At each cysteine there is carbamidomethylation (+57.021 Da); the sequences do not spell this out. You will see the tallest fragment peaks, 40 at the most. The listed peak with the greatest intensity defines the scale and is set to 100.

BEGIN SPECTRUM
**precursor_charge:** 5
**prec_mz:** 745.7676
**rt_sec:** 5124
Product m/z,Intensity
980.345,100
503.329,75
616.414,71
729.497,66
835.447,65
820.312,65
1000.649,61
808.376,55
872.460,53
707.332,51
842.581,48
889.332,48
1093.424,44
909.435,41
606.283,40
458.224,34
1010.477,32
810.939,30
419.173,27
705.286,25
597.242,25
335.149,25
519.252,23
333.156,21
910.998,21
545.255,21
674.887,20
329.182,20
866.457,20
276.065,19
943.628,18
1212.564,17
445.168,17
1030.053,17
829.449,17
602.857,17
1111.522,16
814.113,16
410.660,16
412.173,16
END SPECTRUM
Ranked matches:
- KEAESCDCLQGFQLTHSLGGGTGSGM(+15.99)GTLLISKIR 0.80
- KEAESCDCLQGFQLTHSLGGGTGSGM(+15.99)GTLLLSKIR 0.20
Annotation for the leading candidate: y4 at 503.33 | y5 at 616.41 | y6 at 729.50 | y7 at 842.58 | y8 at 943.63 | y9 at 1000.65 | y11++ at 602.86 | y13++ at 674.89 | y17++ at 810.94 | y19++ at 911.00 | y21++ at 1030.05 | y25+++ at 835.45 | b3 at 329.18 | b4 at 458.22 | b5 at 545.26 | b6 at 705.29 | b7 at 820.31 | b7++ at 410.66 | b8 at 980.35 | b9 at 1093.42 | int. CD at 276.07 | int. QGF at 333.16
Likely interfering peptide: SEGGYEATGGITTTTTTSSQER/3 at m/z 745.34, with y4 at 519.25 | y5 at 606.28 | y6 at 707.33 | y7 at 808.38 | y9 at 1010.48 | y10 at 1111.52 | y11 at 1212.56

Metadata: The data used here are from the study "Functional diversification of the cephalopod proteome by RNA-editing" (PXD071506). Species listed for the study: Homo sapiens and Doryteuthis pealeii. The peptides result from digestion with trypsin. These are HCD spectra acquired on Orbitrap Exploris 480.